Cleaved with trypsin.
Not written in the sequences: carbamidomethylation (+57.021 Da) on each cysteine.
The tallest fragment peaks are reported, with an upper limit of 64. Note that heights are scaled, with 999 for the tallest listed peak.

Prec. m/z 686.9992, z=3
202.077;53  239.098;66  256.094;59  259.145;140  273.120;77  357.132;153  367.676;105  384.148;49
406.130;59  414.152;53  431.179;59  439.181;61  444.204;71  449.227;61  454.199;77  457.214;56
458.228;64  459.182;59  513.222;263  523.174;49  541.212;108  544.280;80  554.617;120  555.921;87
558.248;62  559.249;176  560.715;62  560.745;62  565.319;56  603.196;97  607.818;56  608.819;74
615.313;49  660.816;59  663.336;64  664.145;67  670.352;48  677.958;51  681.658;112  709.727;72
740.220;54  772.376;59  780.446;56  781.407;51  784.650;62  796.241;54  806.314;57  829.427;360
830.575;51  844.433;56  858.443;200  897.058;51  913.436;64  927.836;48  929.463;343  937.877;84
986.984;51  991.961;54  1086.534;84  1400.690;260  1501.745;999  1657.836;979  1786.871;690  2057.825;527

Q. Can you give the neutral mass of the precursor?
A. 2057.976 Da, calculated as (m/z − 1.00728) × 3.

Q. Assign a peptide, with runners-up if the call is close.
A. SNAEGVTGEKPMFFFLER 99%

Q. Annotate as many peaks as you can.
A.
256.094  b3-NH3
273.120  b3
384.148  b4-H2O
459.182  b5
541.212  b6-NH3
558.248  b6
607.818  y9^2
663.336  y10-H2O^2
829.427  y14^2
858.443  y6
929.463  y16^2
1086.534  y8
1400.690  y11
1501.745  y12
1657.836  y14
1786.871  y15

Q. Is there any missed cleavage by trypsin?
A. None were missed.

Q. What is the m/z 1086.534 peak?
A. m/z 1086.534 corresponds to y8, i.e. the last 8 residues (PMFFFLER), charge 1+.

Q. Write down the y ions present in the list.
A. y6, y8, y9, y11, y12, y14, y15 and y16.